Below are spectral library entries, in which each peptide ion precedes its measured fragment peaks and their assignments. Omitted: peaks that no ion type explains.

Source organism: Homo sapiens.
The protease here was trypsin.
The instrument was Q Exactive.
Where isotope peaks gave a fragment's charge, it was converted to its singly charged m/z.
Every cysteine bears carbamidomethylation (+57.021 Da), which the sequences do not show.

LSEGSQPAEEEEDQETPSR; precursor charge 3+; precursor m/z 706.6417
101.071 14 imm. Q
102.055 38 imm. E
173.129 10 a2
175.119 38 y1
180.105 8 y3++
201.123 11 b2
273.120 8 int GSQ
298.138 29 int PAE
312.154 9 b3-H2O
342.176 11 y3-NH3
359.204 100 y3
427.181 15 int PAEE
460.252 62 y4
571.284 10 y5-H2O
584.260 17 b6-H2O
589.294 43 y5
602.276 27 b6
699.340 14 b7
700.328 17 y6-NH3
717.352 30 y6
832.379 33 y7
961.414 18 y8
1090.460 12 y9
1286.527 8 b12
1516.646 8 y13
Posterior probability: 99%